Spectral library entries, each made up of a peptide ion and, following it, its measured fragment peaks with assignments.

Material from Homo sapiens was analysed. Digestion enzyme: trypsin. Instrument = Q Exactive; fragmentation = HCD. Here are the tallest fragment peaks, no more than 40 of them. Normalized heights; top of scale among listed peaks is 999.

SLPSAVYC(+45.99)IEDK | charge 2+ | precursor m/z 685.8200
129.102	112	y1-H2O
136.075	97	immonium Y
147.112	136	y1
157.097	286	internal PS-CO
167.055	138	?
167.081	109	internal PS-H2O
173.128	999	a2
185.091	346	internal PS
201.123	247	b2
221.083	84	?
225.042	168	?
238.118	262	internal PSA-H2O
239.094	324	?
256.128	308	internal PSA
262.139	200	y2
267.115	112	?
295.108	96	?
299.061	153	?
327.202	211	?
355.069	360	?
355.196	185	internal PSAV
357.067	132	?
359.027	833	?
361.025	262	?
373.080	97	?
373.170	80	y3-H2O
391.181	99	y3
408.193	84	?
429.087	325	?
430.088	485	?
431.086	249	?
447.346	106	?
585.761	665	y10++
653.260	198	y5
816.324	472	y6
915.392	241	y7
964.468	127	?
986.429	355	y8
1073.461	504	y9
1170.511	293	y10
Chance of being right: 0.99

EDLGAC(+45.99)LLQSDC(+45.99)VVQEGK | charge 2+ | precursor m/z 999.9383
155.081	126	?
201.086	151	?
201.124	694	internal DL-CO
204.134	172	y2
227.102	172	?
229.118	999	internal DL
245.077	504	b2
278.062	144	internal GAC(+45.99)
286.138	140	internal DLG
315.165	180	y3-H2O
316.112	195	?
333.177	379	y3
340.149	188	b3-H2O
357.176	149	internal VQE
384.178	127	?
397.170	562	b4-H2O
419.225	393	?
443.225	163	y4-H2O
444.211	440	y4-NH3
451.128	144	internal SDC(+45.99)V
461.234	531	y4
468.208	452	b5-H2O
539.271	124	?
560.302	605	y5
562.161	120	?
566.292	124	?
617.205	452	b6-H2O
635.210	171	b6
667.358	385	?
774.375	166	?
796.686	130	?
808.374	310	y7
838.377	203	?
927.450	210	?
1010.420	753	y9
1097.601	369	?
1121.459	434	y10-NH3
1138.487	534	y10
1251.565	581	y11
1513.639	151	y13
Chance of being right: 0.99